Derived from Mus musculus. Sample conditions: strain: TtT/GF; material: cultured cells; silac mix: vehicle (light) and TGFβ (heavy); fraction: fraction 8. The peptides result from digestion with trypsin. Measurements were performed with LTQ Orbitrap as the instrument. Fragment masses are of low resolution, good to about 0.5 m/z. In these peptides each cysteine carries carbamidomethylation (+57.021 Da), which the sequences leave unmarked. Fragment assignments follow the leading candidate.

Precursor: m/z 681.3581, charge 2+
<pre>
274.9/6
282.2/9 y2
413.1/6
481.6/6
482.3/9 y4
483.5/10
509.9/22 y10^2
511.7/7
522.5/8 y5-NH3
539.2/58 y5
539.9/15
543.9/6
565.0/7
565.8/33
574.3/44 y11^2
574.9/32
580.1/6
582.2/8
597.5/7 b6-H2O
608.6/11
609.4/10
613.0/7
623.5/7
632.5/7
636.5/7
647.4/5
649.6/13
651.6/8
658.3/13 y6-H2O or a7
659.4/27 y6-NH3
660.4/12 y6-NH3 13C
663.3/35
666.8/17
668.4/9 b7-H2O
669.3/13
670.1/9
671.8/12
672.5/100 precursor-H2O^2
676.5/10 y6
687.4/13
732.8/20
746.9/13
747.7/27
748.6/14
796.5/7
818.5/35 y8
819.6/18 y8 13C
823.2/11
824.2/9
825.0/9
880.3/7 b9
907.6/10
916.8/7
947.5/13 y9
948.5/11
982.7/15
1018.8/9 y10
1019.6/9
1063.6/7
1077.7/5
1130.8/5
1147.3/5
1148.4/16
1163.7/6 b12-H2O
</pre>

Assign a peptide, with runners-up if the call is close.
TIEAEAAHGTVTR[Label:13C(6)] 0.99

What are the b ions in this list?
b9.

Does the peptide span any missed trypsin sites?
Count: 0.

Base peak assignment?
m/z 672.5: precursor-H2O^2, the whole peptide after loss of water.

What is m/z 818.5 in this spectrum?
For m/z 818.5, the assignment is y8: the last 8 residues (AAHGTVTR), charge 1+.